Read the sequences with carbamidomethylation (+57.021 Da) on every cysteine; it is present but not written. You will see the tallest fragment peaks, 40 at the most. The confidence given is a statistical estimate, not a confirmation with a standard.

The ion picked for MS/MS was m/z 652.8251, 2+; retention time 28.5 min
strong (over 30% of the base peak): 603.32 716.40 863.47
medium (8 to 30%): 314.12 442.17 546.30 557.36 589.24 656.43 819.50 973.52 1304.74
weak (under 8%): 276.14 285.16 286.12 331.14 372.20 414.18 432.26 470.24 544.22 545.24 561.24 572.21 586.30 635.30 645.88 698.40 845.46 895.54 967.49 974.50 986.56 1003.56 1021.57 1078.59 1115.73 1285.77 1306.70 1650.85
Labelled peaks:
* 603.32 = y6
* 863.47 = y8
* 716.40 = y7
* 442.17 = b4
* 589.24 = b5
* 546.30 = y5
* 974.50 = y9
* 432.26 = y4
* 331.14 = b3
* 586.30 = y6-NH3
* 572.21 = b5-NH3
* 845.46 = y8-H2O
* 698.40 = y7-H2O
Rank 1: CGLQ(-17.03)FLGNVASR - medium, 65%
Measured neutral mass: 1303.636 Da

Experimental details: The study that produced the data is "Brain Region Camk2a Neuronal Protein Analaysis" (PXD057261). The specimen is from Mus musculus. Experimental condition: extract: BONCAT-labelled protein enrichment (DBCO beads). Protein cleavage by trypsin. The measurements were made on timsTOF Pro.